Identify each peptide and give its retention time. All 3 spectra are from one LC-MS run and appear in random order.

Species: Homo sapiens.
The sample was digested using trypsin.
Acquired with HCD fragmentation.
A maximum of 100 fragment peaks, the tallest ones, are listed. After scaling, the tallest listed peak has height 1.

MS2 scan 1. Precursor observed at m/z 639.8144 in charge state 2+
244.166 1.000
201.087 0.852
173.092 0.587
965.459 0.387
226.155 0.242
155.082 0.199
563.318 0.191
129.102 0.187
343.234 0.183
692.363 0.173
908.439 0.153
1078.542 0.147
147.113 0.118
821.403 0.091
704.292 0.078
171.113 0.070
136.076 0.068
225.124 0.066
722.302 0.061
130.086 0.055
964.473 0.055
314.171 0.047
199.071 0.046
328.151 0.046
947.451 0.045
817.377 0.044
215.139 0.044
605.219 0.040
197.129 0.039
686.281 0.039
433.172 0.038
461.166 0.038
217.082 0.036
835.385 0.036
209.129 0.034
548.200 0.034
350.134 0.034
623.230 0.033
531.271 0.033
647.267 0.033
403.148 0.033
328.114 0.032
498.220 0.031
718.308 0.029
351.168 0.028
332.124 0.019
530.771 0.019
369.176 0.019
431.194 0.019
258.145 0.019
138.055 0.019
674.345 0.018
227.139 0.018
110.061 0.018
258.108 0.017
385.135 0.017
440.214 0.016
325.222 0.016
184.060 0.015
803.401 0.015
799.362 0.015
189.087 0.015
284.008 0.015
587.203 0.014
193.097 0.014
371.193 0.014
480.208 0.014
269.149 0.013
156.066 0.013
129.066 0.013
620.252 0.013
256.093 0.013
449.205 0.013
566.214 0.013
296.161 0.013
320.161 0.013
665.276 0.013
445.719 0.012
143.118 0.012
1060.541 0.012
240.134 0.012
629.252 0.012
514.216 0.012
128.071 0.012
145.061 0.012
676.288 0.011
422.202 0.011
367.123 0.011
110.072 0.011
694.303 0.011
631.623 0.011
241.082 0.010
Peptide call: AELGSQ[Deamidated]EGYVPK [confident]
Peak labels:
y_1-H2O: 129.102
y_1-NH3: 130.086
Y immonium: 136.076
int(LG-CO): 143.118
int(GS): 145.061
y_1: 147.113
int(LG): 171.113
a_2: 173.092
int(SQ[Deamidated]-CO): 189.087
int(VP): 197.129
int(SQ[Deamidated]-H2O): 199.071
b_2: 201.087
int(SQ[Deamidated]): 217.082
y_2-H2O: 226.155
y_2-NH3: 227.139
int(LGS-H2O): 240.134
y_2: 244.166
int(LGS): 258.145
b_3-H2O: 296.161
b_3: 314.171
int(GYV): 320.161
y_3-H2O: 325.222
int(EGY-H2O): 332.124
y_3: 343.234
int(EGY): 350.134
b_4: 371.193
int(GSQ[Deamidated]E): 403.148
b_5-H2O: 440.214
y_8-H2O 2+: 445.719
int(EGYV): 449.205
y_10-H2O 2+: 530.771
y_5: 563.318
y_6-H2O: 674.345
y_6: 692.363
y_7-H2O: 803.401
y_7: 821.403
y_8: 908.439
y_9-H2O: 947.451
y_9: 965.459
y_10: 1078.542
tR = 36.9 min

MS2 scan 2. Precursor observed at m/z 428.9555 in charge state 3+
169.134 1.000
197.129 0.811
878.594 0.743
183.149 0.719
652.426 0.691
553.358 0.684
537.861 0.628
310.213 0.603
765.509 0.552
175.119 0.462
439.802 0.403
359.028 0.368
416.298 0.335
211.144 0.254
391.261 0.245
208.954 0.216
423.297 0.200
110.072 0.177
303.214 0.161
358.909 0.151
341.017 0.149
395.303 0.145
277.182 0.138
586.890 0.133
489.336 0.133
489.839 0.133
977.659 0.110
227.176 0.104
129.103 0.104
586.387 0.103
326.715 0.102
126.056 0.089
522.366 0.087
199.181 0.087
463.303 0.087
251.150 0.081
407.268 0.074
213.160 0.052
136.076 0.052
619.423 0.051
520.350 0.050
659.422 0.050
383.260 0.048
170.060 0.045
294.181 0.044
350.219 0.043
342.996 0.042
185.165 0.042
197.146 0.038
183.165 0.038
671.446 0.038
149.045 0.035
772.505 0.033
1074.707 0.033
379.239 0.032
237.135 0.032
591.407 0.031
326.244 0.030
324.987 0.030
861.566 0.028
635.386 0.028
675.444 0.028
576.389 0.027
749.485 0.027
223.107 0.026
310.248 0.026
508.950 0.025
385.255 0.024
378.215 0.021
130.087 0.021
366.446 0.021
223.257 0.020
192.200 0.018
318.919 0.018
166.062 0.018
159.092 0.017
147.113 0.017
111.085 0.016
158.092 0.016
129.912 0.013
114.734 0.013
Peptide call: LPPVLLVHLKR [confident]
Peak labels:
H immonium: 110.072
y_1-NH3: 158.092
int(PV-CO): 169.134
y_1: 175.119
a_2: 183.149
int(VL-CO): 185.165
int(PV): 197.129
int(LL-CO): 199.181
b_2: 211.144
int(VL): 213.160
int(LL): 227.176
int(VH): 237.135
int(HL): 251.150
y_4 2+: 277.182
int(PPV): 294.181
y_2: 303.214
int(PVL): 310.213
int(VLL): 326.244
y_5 2+: 326.715
int(LVH): 350.219
y_9 3+: 358.909
y_6 2+: 383.260
y_10 3+: 391.261
b_4: 407.268
y_3: 416.298
int(PVLL): 423.297
y_7 2+: 439.802
int(LLVH): 463.303
y_8 2+: 489.336
y_8 2+ M+1: 489.839
b_5: 520.350
int(PVLLV): 522.366
y_9 2+: 537.861
y_4: 553.358
y_10 2+: 586.387
y_10 2+ M+1: 586.890
y_5: 652.426
int(PVLLVH): 659.422
y_6: 765.509
y_7-NH3: 861.566
y_7: 878.594
y_8: 977.659
y_9: 1074.707
tR = 45.5 min

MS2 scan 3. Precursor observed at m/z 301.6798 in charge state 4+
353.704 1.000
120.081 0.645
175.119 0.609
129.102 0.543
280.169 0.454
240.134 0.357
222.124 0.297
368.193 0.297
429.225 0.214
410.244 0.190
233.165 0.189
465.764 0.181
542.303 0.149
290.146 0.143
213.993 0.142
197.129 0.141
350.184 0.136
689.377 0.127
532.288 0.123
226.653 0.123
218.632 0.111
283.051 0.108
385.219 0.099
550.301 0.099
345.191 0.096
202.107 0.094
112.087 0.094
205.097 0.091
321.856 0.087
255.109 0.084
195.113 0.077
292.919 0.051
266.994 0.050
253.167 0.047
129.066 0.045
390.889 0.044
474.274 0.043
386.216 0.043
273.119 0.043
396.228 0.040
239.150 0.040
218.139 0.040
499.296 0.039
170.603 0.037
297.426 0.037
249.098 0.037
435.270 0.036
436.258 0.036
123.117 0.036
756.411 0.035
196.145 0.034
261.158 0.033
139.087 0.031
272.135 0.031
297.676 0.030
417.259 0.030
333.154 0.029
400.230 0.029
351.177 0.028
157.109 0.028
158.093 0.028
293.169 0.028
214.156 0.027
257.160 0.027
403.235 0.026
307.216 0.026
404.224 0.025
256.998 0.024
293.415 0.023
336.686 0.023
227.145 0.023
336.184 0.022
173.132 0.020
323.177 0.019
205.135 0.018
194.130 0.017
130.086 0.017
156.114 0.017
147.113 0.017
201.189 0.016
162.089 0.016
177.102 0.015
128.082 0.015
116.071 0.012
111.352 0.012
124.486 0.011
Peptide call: QKQIFLRDR [confident]
Peak labels:
R-NH3 immonium: 112.087
b_2-H2O 2+: 120.081
y_1-H2O: 157.109
y_1-NH3: 158.093
y_1: 175.119
int(IF-CO): 233.165
b_2-H2O: 239.150
b_2-NH3: 240.134
b_2: 257.160
int(IF): 261.158
y_2-H2O: 272.135
y_2-NH3: 273.119
y_4 2+: 280.169
y_2: 290.146
parent-NH3 4+: 297.426
parent-NH3 4+ M+1: 297.676
y_5-NH3 2+: 345.191
y_5 2+: 353.704
b_3-NH3: 368.193
b_3: 385.219
y_6 2+: 410.244
int(FLR): 417.259
y_3-NH3: 429.225
y_7-NH3 2+: 465.764
y_7 2+: 474.274
int(FLRD): 532.288
y_4-NH3: 542.303
y_5-NH3: 689.377
tR = 31.5 min